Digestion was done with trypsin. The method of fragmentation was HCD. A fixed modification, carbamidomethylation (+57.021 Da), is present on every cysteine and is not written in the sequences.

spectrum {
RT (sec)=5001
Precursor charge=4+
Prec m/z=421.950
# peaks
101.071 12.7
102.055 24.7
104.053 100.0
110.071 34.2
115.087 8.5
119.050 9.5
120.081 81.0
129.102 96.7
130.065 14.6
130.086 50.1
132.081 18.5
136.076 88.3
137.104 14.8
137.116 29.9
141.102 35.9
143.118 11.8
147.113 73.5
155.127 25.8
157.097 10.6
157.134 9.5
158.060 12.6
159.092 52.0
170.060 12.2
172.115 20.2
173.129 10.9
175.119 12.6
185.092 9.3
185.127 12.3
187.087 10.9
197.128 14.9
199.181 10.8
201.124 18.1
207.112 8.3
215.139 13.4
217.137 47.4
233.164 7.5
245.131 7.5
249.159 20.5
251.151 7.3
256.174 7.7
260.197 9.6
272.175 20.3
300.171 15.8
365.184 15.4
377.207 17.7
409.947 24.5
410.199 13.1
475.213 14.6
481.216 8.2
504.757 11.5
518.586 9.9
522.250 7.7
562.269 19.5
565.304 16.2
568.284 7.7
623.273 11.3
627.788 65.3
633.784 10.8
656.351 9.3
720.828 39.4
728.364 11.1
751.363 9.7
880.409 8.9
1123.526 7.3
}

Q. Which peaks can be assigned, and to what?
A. 147.113 [y1] | 365.184 [y3] | 623.273 [y5] | 751.363 [y6] | 880.409 [y7] | 504.757 [y8++] | 1123.526 [y9] | 562.269 [y9++] | 627.788 [y10++] | 720.828 [y11++] | 518.586 [y12+++] | 245.131 [b2] | 129.102 [y1-H2O] | 130.086 [y1-NH3] | 217.137 [a2] | 102.055 [imm(E)] | 104.053 [imm(M)] | 159.092 [imm(W)]

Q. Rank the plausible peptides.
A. MLWMDKEKEESMK
Match confidence: 99%
Competing matches: none close

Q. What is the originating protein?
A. Putative dehydrogenase/reductase SDR family member 4-like 1 (DHRS4L1, P0CG22), residues 225 to 237 (not unique: other genes encoding it, 1).

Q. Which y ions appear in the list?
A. y1, y3, y5, y6, y7, y8, y9, y10, y11 and y12.

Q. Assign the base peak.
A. The peak at m/z 104.053 is assigned to imm(M), which represents the immonium ion of methionine.

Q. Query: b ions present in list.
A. b2.